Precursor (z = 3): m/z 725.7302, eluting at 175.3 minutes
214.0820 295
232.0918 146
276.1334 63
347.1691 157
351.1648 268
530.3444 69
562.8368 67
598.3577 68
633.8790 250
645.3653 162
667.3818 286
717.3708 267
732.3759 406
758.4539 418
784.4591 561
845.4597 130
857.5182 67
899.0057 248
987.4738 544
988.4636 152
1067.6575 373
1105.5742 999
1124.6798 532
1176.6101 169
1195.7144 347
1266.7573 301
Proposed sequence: SSGFTQSTIAAGPLVLDLNRK, 99%
Chemical formula: C95H159N27O31
Calculated mass: 2174.1695 Da
Matched intensity: 53%
Organism: Pseudomonas putida
Peak annotations:
214.0820 295 b3-H2O
232.0918 146 b3
276.1334 63 n/a
347.1691 157 n/a
351.1648 268 n/a
530.3444 69 y4
562.8368 67 y10++
598.3577 68 y11++
633.8790 250 y12++
645.3653 162 y5
667.3818 286 n/a
717.3708 267 n/a
732.3759 406 n/a
758.4539 418 y6
784.4591 561 y15++
845.4597 130 n/a
857.5182 67 y7
899.0057 248 y17++
987.4738 544 n/a
988.4636 152 n/a
1067.6575 373 y9
1105.5742 999 n/a
1124.6798 532 y10
1176.6101 169 n/a
1195.7144 347 y11
1266.7573 301 y12

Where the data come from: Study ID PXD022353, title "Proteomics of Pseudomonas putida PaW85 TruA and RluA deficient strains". Taxon: Pseudomonas putida KT2440. Sample details: strain: PaW85 (KT2440 isogenic); material: whole cells; genotype: rluA deletion; medium: M9 glucose + casamino acids; time: mid-log phase. The digesting enzyme was trypsin. The instrument in this experiment was LTQ Orbitrap XL.